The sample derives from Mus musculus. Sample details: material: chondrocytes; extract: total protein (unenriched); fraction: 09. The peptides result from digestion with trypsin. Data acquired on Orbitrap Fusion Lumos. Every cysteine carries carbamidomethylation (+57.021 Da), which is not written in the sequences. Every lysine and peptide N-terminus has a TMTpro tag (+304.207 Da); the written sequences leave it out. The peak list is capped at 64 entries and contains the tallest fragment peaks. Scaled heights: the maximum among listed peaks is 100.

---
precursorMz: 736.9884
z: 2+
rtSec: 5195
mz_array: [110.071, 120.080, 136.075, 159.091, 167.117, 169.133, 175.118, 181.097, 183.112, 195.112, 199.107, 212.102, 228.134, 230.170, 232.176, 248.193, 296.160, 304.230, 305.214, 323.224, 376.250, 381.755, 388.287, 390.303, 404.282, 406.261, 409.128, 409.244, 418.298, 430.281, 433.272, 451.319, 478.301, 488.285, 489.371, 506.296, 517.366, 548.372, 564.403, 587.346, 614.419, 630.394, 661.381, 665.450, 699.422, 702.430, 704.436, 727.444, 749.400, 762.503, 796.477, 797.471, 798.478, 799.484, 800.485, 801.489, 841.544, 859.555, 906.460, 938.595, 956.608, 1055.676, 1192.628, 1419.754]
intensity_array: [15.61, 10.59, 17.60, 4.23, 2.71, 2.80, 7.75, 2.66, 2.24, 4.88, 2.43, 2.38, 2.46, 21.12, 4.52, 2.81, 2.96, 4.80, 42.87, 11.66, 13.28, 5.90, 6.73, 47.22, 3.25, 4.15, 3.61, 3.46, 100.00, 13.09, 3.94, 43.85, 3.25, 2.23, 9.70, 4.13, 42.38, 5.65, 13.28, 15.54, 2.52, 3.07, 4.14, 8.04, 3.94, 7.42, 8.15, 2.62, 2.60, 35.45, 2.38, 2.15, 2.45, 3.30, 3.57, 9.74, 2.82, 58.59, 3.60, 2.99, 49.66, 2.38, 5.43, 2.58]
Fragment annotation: 167.117 internal-PP-CO, 181.097 internal-PT-H2O, 195.112 internal-PP, 199.107 internal-PT, 296.160 internal-PPT, 305.214 cleaved tag, 381.755 y4++, 390.303 a1+, 409.244 internal-PPTL, 418.298 b1+, 430.281 y5++, 451.319 y1+, 489.371 a2+, 506.296 internal-PPPTL, 517.366 b2+, 564.403 y2+, 614.419 b3+, 665.450 y3+, 762.503 y4+, 841.544 y5-H2O+, 859.555 y5+, 938.595 y6-H2O+, 956.608 y6+, 1055.676 y7+
First choice: IVPPPTLK (confidence 99%)
Chemical formula: C58[13C]14H123N11[15N]4O16
Monoisotopic mass: 1471.9623 Da
Error: -0.1 ppm
Explained intensity: 68%
Bonds covered: 7 of 7
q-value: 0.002
Observed mass: 1471.962 Da